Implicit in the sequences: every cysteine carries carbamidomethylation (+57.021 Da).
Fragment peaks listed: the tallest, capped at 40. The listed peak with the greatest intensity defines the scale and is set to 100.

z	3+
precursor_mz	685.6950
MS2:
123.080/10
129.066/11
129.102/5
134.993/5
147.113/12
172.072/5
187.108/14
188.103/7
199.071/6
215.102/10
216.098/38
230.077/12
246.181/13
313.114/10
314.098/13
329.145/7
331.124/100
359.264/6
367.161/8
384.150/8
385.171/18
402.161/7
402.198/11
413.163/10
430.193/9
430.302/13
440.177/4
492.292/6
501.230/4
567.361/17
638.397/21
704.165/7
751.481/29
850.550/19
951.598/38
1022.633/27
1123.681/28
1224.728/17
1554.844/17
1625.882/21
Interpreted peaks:
y1 147.11
y2 246.18
y3 359.26
y4 430.30
y5 567.36
y6 638.40
y7 751.48
y8 850.55
y9 951.60
y10 1022.63
y11 1123.68
y12 1224.73
y16 1554.84
y17 1625.88
b2 216.10
b3 331.12
b4 430.19
b5 501.23
y1-H2O 129.10
b2-NH3 199.07
b3-H2O 313.11
b3-NH3 314.10
b4-NH3 413.16
a2 188.10
a4 402.20
internal AG 129.07
internal DV-CO 187.11
internal DV 215.10
internal ND 230.08
internal NDV 329.15
Sequence: TNDVAGDGTTTATVLAHAIVK, 0.99
PTMs: none
Theoretical neutral mass: 2054.0644 Da
Explained intensity: 88%
Protein match: Chaperonin GroEL 1 (groEL1, Q05972)
Observed mass: 2054.063 Da
Order not fixed by the main ion series: T1-N2, G6-T9

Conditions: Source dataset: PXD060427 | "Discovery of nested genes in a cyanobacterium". Organism(s): Synechocystis sp. PCC 6803. The study combined ribosome profiling and deep proteomics to identify nested genes in the cyanobacterium Synechocystis sp. PCC 6803. FLAG-tagged proteins, including nested-gene products and their host-gene products, with sfGFP-FLAG as control, were expressed from a rhamnose-inducible plasmid and subjected to anti-FLAG co-immunoprecipitation in triplicate. Recorded for this sample: strain: PCC 6803; material: cells; genotype: wild type with plasmid pVZ322S expressing Slr1079-3xFLAG; treatment: bait: Slr1079-3xFLAG; time: 24 h after rhamnose induction; medium: CD medium (high-density cultivation); extract: anti-FLAG co-immunoprecipitation eluate. Enzymatic digestion was performed using trypsin. MS instrument: Q Exactive HF. The peak lists were processed by MaxQuant, which moves fragments of known charge to their 1+ m/z.